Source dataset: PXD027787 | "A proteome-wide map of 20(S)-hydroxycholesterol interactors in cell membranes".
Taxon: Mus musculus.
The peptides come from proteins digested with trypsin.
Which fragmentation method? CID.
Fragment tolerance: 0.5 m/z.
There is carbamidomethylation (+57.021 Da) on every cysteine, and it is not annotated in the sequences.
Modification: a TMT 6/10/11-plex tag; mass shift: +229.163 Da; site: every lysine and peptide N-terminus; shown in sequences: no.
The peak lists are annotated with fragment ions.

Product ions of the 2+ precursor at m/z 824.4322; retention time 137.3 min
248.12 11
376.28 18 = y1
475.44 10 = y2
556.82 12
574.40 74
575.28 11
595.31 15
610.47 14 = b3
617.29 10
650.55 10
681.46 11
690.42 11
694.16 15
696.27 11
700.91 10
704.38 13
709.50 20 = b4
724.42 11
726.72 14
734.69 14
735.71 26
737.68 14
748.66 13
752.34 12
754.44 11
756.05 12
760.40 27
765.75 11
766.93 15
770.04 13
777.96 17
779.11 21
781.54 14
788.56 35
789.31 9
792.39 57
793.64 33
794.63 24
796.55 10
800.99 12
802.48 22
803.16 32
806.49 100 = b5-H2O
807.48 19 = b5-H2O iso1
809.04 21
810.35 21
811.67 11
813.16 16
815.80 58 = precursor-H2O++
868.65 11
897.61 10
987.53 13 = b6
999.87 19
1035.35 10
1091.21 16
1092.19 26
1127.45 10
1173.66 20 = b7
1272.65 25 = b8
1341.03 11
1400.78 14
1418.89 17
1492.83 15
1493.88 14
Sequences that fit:
* YGCVDYWVK - 0.95
PTMs: only the fixed ones
Formula: C72[13C]8H116N14[15N]2O19S
Precursor error: -2.1 ppm
Bonds covered: 5 of 8
Species: Mus musculus